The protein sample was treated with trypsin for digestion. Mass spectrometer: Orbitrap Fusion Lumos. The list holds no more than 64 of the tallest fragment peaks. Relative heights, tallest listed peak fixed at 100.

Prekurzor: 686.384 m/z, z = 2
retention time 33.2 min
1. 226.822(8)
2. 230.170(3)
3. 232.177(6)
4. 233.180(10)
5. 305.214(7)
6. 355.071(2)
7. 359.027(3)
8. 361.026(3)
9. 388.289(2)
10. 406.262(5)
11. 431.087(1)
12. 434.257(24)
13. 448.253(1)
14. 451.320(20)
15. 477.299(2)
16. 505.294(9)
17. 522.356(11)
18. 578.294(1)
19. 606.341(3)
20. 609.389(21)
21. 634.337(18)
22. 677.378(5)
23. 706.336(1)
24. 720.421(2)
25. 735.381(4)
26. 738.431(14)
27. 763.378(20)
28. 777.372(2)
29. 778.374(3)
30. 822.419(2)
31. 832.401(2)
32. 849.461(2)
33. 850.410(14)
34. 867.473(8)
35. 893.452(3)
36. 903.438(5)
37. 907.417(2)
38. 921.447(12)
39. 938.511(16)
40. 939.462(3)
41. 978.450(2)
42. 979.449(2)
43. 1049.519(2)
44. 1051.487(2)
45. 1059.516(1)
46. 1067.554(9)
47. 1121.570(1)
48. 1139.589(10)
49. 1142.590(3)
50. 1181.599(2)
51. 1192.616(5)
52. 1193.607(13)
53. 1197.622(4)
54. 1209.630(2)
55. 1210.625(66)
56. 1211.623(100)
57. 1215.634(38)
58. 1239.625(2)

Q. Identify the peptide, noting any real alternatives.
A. (+304.21)-EAEESAK(+304.21) [99%]

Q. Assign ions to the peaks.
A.
y1 451.32
y2 522.36
y3 609.39
y4 738.43
y5 867.47
y6 938.51
b1 434.26
b2 505.29
b3 634.34
b4 763.38
b5 850.41
b6 921.45
y4-H2O 720.42
y5-H2O 849.46
b5-H2O 832.40
b6-H2O 903.44
a1 406.26
a2 477.30
a3 606.34
a4 735.38
a5 822.42
a6 893.45
p-H2O²⁺ 677.38
intact tag 305.21

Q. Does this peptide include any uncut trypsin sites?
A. The peptide contains none.

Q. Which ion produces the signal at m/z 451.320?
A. m/z 451.320 is assigned as y1, that is, the last residue (K), charge 1+.

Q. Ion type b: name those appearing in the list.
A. b1, b2, b3, b4, b5 and b6.

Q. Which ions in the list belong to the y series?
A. y1, y2, y3, y4, y5 and y6.